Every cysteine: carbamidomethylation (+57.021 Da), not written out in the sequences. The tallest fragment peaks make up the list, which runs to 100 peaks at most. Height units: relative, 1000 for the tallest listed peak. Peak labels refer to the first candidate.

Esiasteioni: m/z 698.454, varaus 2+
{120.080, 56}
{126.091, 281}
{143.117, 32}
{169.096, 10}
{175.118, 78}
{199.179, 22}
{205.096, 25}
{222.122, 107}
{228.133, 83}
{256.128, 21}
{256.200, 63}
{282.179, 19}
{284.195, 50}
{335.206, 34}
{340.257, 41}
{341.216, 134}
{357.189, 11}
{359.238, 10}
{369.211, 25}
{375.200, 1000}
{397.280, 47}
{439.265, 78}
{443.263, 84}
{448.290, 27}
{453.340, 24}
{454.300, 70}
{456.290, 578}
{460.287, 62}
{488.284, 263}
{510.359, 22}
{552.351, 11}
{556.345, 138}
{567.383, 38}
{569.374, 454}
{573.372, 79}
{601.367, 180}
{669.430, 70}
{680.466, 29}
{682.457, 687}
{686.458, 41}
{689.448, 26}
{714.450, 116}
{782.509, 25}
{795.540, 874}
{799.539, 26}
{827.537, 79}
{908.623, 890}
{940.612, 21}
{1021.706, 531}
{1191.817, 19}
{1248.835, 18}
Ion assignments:
175.118  y1 +R
359.238  y3 +AL
456.290  y4 +P
569.374  y5 +L
682.457  y6 +L
795.540  y7 +L
908.623  y8 +L
1021.706  y9 +L
1191.817  y10 +K[+42.0106]
1248.835  y11 +G
205.096  b2 +FG
375.200  b3 +K[+42.0106]
488.284  b4 +L
601.367  b5 +L
714.450  b6 +L
827.537  b7 +L
940.612  b8 +L
439.265  y4-NH3
552.351  y5-NH3
357.189  b3-H2O
460.287  a4
573.372  a5
686.458  a6
799.539  a7
689.448  prec-H2O²⁺
169.096  internal PA
228.133  internal GK[+42.0106]
256.200  internal K[+42.0106]L-CO
282.179  internal LPA
284.195  internal K[+42.0106]L
340.257  internal LLL
341.216  internal GK[+42.0106]L
397.280  internal K[+42.0106]LL
453.340  internal LLLL
454.300  internal GK[+42.0106]LL
510.359  internal K[+42.0106]LLL
120.080  imm F
126.091  imm K(ac)-NH3
143.117  imm K(ac)
Top hit: FGK[+42.0106]LLLLLPALR, 65%; [+42.0106]-FGKLLLLLPALR, 30%
Precursor neutral mass: 1394.893 Da

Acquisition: The sample was prepared from Homo sapiens. Protease for the digest: trypsin. Peptides were fragmented with HCD.